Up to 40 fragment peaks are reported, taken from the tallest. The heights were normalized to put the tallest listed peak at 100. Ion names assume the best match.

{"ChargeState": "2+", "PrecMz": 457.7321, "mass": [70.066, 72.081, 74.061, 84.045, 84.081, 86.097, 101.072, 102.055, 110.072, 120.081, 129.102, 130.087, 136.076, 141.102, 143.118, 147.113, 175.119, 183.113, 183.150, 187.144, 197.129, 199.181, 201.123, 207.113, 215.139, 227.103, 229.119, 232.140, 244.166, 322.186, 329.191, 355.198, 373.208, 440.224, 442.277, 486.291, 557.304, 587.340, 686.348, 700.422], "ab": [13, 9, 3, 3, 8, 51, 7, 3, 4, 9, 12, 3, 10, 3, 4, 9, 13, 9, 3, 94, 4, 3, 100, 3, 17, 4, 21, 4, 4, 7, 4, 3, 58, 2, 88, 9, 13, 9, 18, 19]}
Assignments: y1 175.119 | y2 232.140 | y4 442.277 | y5 557.304 | y6 686.348 | b2 229.119 | a2 201.123 | P immonium 70.066 | E-H2O immonium 84.045 | L/I immonium 86.097 | E immonium 102.055
Sequence: DLEDPIGR
Confidence in the match: 0.98
Next best: -
Mods: none
Error: -0.9 ppm
Intensity explained: 50%
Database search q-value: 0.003
Observed mass: 913.450 Da
Residues the ladder does not order: D1-L2, P5-I6

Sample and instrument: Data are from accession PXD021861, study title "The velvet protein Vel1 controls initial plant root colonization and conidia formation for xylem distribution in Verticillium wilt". organism=Verticillium dahliae JR2. Sample details: strain: JR2; material: mycelium; medium: potato dextrose medium; time: 72 h growth; extract: GFP-Trap affinity pull-down. Proteolysis: trypsin. Mass spectrometer used: Q Exactive HF. These are deconvoluted peaks, so an ion of higher charge, the precursor included, can appear at its 1+ m/z.